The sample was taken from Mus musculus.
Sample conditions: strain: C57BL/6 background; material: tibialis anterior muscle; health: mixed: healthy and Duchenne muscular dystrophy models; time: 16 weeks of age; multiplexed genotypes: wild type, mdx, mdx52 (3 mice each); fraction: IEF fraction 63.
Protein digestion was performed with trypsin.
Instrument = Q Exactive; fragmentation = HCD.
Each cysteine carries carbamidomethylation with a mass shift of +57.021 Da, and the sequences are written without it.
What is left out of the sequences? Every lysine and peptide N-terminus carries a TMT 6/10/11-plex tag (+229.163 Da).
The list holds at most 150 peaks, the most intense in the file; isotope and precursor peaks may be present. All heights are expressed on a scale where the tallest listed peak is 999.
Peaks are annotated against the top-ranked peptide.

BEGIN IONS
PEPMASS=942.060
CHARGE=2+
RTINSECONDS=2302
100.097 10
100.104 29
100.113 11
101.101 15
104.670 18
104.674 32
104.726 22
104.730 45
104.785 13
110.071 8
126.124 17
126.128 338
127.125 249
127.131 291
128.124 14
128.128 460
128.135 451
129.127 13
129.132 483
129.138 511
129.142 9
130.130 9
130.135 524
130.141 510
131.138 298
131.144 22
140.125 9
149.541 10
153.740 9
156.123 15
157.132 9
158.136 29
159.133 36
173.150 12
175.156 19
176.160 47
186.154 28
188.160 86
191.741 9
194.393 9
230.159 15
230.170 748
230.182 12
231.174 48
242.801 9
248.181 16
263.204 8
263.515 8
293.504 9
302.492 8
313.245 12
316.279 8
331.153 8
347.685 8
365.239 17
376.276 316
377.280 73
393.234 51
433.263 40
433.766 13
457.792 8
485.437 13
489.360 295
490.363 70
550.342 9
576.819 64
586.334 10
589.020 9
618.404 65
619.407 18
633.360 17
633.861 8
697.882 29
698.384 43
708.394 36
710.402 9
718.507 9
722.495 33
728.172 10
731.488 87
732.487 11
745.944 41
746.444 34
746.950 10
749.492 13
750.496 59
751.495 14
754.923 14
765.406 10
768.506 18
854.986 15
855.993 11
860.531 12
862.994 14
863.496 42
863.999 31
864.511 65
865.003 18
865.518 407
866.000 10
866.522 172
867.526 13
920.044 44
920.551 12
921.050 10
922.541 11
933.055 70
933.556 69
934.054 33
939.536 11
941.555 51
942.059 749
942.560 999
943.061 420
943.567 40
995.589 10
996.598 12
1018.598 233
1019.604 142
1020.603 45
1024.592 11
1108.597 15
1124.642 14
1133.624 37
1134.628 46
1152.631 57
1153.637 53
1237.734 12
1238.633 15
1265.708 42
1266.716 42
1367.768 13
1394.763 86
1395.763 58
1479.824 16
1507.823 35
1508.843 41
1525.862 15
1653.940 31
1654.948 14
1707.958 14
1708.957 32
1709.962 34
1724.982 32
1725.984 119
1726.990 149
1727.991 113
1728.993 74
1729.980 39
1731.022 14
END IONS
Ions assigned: 376.276 [y1] | 489.360 [y2] | 618.404 [y3] | 731.488 [y4] | 860.531 [y5] | 1018.598 [y7] | 1133.624 [y8] | 745.944 [y9(2+)] | 393.234 [b1] | 750.496 [b2] | 865.518 [b3] | 922.541 [b4] | 1152.631 [b6] | 576.819 [b6(2+)] | 1265.708 [b7] | 633.360 [b7(2+)] | 1394.763 [b8] | 697.882 [b8(2+)] | 1134.628 [b6-H2O] | 365.239 [a1] | 722.495 [a2] | 1124.642 [a6] | 933.055 [precursor-H2O(2+)] | 942.059 [precursor(2+)] | 230.170 [tag ion] | 126.124 [reporter] | 126.128 [reporter] | 127.125 [reporter] | 127.131 [reporter] | 128.124 [reporter] | 128.128 [reporter] | 128.135 [reporter] | 129.127 [reporter] | 129.132 [reporter] | 129.138 [reporter] | 129.142 [reporter] | 130.130 [reporter] | 130.135 [reporter] | 130.141 [reporter] | 131.138 [reporter] | 131.144 [reporter] | 231.174 [tag ion isotope] | 377.280 [y1 isotope] | 490.363 [y2 isotope] | 619.407 [y3 isotope] | 633.861 [b7(2+) isotope] | 698.384 [b8(2+) isotope] | 732.487 [y4 isotope] | 746.444 [y9(2+) isotope] | 746.950 [y9(2+) 2nd isotope] | 751.495 [b2 isotope] | 866.522 [b3 isotope] | 867.526 [b3 2nd isotope] | 933.556 [precursor-H2O(2+) isotope] | 934.054 [precursor-H2O(2+) 2nd isotope] | 942.560 [precursor(2+) isotope] | 943.061 [precursor(2+) 2nd isotope] | 943.567 [precursor(2+) 3rd isotope] | 1019.604 [y7 isotope] | 1020.603 [y7 2nd isotope] | 1153.637 [b6 isotope] | 1266.716 [b7 isotope] | 1395.763 [b8 isotope]
First choice: YKDGTELELK (99%)
Molecular formula: C77[13C]12H146N15[15N]3O25 | Share of listed intensity explained: 83% | Cleavages seen: 9 of 9 | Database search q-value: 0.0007 | Protein's organism: Mus musculus | Measured neutral mass: 1882.105 Da | Order taken from the database: none